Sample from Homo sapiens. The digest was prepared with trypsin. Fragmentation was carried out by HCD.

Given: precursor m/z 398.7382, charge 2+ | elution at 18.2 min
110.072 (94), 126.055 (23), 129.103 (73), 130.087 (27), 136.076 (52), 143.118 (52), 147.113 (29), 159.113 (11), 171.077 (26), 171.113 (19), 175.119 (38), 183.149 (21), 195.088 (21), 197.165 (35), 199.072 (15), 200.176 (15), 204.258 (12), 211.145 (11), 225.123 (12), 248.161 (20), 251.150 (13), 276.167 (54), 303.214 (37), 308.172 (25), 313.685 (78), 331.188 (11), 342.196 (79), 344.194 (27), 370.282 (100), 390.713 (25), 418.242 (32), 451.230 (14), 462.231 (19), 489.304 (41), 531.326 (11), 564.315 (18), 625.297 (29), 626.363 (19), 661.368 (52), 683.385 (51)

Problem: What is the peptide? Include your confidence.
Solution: IGHLQTK
Chance of being right: 95%
Lower-ranked matches: nothing close

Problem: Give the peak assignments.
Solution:
110.072: immonium H
129.103: y1-H2O+
130.087: y1-NH3+
143.118: a2+
147.113: y1+
171.113: b2+
248.161: y2+
308.172: b3+
313.685: y5++
342.196: y6++
489.304: y4+
626.363: y5+
683.385: y6+

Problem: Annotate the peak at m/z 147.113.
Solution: Identity of m/z 147.113: y1+ - the last residue (K), charge 1+.

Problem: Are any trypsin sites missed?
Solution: None.

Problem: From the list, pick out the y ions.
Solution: y1, y2, y4, y5 and y6.

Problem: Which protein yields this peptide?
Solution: Isocitrate dehydrogenase [NAD] subunit beta, mitochondrial (IDH3B, O43837), residues 377 to 383.